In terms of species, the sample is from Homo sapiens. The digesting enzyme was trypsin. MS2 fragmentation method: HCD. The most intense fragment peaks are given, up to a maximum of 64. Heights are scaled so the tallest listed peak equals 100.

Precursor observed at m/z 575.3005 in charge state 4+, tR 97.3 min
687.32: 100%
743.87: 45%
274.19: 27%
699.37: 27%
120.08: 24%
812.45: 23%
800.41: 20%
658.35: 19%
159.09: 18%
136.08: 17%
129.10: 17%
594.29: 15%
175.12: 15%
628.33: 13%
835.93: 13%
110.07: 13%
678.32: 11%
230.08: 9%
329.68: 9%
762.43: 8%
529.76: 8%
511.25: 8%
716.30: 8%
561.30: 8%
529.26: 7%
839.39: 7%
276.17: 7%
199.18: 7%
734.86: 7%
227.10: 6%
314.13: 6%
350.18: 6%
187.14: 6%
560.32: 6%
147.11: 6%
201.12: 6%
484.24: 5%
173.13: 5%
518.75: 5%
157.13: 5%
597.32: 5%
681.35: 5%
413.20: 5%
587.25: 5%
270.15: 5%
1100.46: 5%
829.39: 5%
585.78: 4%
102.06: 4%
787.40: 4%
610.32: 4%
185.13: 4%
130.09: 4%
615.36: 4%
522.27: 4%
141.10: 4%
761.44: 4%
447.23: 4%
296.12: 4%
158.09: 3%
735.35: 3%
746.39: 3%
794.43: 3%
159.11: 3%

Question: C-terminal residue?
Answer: Arginine (R).

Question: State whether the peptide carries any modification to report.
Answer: No reportable modification.

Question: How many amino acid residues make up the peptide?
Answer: A total of 20 residues.

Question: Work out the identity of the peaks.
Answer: y1 (175.12); y2 (274.19); y5 (561.30); y6 (658.35); y6^2+ (329.68); y7 (787.40); y9^2+ (529.76); y10^2+ (594.29); y11^2+ (687.32); y12^2+ (743.87); y13^2+ (800.41); y14^2+ (835.93); b5 (529.26); b6 (628.33); b7 (699.37); b7^2+ (350.18); b8 (812.45); y1-17 (158.09); y11-18^2+ (678.32); y12-18^2+ (734.86); y12-17^2+ (735.35); b5-18 (511.25); b6-18 (610.32); b7-18 (681.35); int AL-28 (157.13); int AL (185.13); int PE (227.10); int SPE-18 (296.12); int SPE (314.13); int PESV (413.20); int PESVA (484.24); int WERD (587.25); int PESVAL (597.32); immonium E (102.06); immonium W (159.09)

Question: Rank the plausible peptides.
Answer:
1. KSPESVALIWERDEPGTEVR	0.99

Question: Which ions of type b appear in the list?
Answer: b5, b6, b7 and b8.

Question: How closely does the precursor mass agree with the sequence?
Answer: Compared with the calculated m/z (575.2986), the error amounts to +3.4 ppm.

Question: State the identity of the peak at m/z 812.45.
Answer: The peak at m/z 812.45 comes from b8, that is, the first 8 residues (KSPESVAL), charge 1+.

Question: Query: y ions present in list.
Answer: y1, y2, y5, y6, y7, y9, y10, y11, y12, y13 and y14.